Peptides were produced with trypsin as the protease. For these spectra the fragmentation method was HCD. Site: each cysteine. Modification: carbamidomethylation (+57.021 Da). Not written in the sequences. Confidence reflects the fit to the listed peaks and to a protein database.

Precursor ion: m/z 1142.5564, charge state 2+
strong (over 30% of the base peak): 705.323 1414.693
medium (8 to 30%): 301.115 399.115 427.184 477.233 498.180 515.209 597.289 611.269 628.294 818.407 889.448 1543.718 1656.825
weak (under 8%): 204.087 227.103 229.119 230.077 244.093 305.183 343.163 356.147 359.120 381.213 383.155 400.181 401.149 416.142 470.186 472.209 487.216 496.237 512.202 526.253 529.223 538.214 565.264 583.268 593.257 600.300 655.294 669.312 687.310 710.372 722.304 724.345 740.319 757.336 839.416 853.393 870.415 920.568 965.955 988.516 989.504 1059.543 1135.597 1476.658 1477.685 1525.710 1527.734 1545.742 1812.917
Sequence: IDNEGVIEPEEAVALPMGDSAK
Estimated confidence: 99%
Share of listed intensity explained: 74%
Precursor neutral mass: 2283.098 Da
Order not fixed by the main ion series: I1-D2, P9-E11, P16-M17, G18-D19, S20-K22
Annotated peaks: 305.183 y3+, 477.233 y5+, 705.323 y7+, 818.407 y8+, 889.448 y9+, 988.516 y10+, 1059.543 y11+, 1414.693 y14+, 1543.718 y15+, 1656.825 y16+, 1812.917 y18+, 229.119 b2+, 343.163 b3+, 472.209 b4+, 529.223 b5+, 628.294 b6+, 870.415 b8+, 687.310 y7-H2O+, 1525.710 y15-H2O+, 512.202 b5-NH3+, 611.269 b6-NH3+, 724.345 b7-NH3+, 853.393 b8-NH3+, 600.300 a6+, 227.103 int(EP), 230.077 int(DN), 244.093 int(NE), 301.115 int(NEG), 356.147 int(EPE), 359.120 int(DNE), 400.181 int(NEGV), 401.149 int(PMGD), 416.142 int(DNEG), 427.184 int(PEEA), 526.253 int(PEEAV), 597.289 int(PEEAVA)